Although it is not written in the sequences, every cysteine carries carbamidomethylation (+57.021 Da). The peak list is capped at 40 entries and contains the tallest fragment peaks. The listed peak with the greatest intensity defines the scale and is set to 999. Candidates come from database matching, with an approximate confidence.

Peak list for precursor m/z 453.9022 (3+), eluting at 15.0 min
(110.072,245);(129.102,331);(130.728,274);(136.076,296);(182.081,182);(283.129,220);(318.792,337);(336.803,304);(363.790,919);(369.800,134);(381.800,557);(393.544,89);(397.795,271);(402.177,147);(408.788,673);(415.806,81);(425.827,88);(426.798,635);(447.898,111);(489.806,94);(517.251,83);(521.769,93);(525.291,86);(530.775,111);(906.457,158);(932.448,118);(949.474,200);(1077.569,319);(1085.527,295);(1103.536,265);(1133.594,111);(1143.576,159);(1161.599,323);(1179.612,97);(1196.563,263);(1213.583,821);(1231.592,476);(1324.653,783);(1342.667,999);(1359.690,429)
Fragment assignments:
y1 +Y	182.081
y2 +T	283.129
y8	1103.536
y9 +Q	1231.592
b8	1077.569
y3-H2O	402.177
y8-H2O	1085.527
y9-H2O	1213.583
b8-NH3²⁺	530.775
b9-NH3	1161.599
precursor-H2O³⁺	447.898
precursor	1359.690
imm H	110.072
imm Y	136.076
Best hit: KQFDRKHHTY
Confidence in the match: probable, 90%
Formula: C61H90N20O16
Theoretical neutral mass: 1358.6844 Da
Share of listed intensity explained: 35%
Residues whose order the peaks leave open: F3-H8

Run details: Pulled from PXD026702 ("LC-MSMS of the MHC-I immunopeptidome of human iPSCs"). The sample material stems from Homo sapiens. The spectra come from peptides that were not subjected to protease digestion. The instrument in this experiment was Q Exactive HF.